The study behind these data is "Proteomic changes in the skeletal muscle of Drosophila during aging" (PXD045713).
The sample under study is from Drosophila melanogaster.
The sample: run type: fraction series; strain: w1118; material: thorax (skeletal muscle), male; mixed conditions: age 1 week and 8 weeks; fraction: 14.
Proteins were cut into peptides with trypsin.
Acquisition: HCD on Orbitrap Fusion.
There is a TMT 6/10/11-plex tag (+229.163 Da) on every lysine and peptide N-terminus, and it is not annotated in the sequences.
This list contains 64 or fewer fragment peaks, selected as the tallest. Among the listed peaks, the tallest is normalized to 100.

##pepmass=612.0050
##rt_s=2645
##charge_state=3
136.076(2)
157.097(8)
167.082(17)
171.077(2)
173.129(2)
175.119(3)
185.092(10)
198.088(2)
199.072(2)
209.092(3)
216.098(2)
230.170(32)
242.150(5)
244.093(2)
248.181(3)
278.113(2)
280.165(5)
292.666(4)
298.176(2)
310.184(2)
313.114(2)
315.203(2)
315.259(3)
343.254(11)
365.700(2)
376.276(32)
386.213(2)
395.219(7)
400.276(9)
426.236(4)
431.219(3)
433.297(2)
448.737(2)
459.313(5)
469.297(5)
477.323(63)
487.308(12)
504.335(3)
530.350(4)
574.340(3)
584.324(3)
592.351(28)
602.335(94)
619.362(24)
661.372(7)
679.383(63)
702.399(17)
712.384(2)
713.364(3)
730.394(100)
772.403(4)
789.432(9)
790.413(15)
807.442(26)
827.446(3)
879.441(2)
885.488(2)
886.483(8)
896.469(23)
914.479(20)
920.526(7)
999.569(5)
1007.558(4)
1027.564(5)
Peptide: LGSDQPSLQSDTK
Estimated probability: 0.99
PTMs: only the fixed ones
Chemical formula: C72[13C]8H134N18[15N]2O28
Calculated monoisotopic mass: 1832.9886 Da
Precursor error: +2.5 ppm
Matched intensity: 89%
Cleavages seen: 12 of 12
Order not shown by the fragments: none
Labelled peaks: 157.097 int. PS-CO; 167.082 int. PS-H2O; 185.092 int. PS; 198.088 int. QS-H2O; 216.098 int. QS; 230.170 whole tag; 242.150 int. LQ; 244.093 int. DQ; 280.165 int. PSL-H2O; 298.176 int. PSL; 315.259 a1; 343.254 b1; 376.276 y1; 395.219 y5-H2O(2+); 400.276 b2; 426.236 int. QPSL; 459.313 a3; 469.297 b3-H2O; 477.323 y2; 487.308 b3; 574.340 y3-H2O; 584.324 b4-H2O; 592.351 y3; 602.335 b4; 661.372 y4-H2O; 679.383 y4; 702.399 a5; 712.384 b5-H2O; 713.364 b5-NH3; 730.394 b5; 789.432 y5-H2O; 790.413 y5-NH3; 807.442 y5; 827.446 b6; 886.483 a7; 896.469 b7-H2O; 914.479 b7; 920.526 y6; 999.569 a8; 1007.558 y7; 1027.564 b8